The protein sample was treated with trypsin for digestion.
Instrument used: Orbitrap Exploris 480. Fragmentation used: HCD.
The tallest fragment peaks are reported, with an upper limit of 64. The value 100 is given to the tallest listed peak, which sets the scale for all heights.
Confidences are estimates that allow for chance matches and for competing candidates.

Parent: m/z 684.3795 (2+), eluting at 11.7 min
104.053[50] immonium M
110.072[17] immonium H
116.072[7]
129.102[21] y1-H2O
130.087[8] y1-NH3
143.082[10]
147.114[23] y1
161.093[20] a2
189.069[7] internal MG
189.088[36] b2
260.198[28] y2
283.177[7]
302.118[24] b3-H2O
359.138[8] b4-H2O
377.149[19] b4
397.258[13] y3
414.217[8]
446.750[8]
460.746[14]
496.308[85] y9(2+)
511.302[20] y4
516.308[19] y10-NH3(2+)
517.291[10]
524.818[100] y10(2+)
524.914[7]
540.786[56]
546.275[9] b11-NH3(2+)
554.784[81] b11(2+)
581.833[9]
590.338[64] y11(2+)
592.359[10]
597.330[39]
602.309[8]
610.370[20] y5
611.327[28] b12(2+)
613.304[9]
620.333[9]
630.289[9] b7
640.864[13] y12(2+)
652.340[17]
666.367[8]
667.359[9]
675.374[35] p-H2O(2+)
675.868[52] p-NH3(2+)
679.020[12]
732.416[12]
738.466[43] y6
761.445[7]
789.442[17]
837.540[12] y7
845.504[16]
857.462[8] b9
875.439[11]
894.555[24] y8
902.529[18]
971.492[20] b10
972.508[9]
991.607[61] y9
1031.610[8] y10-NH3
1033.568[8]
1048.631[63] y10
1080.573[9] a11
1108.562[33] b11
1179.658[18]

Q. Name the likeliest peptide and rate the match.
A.
1. STMGPGVKVNHLK - high, 99%

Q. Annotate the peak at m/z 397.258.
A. m/z 397.258 is due to y3, that is, the last 3 residues (HLK), charge 1+.

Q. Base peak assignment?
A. Ion y10(2+) is the peak at m/z 524.818: the last 10 residues (GPGVKVNHLK), charge 2+.

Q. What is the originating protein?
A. Large ribosomal subunit protein uL1 (rplA, A0A1M6LZI2, Desulfofundulus thermosubterraneus), residues 217 to 229.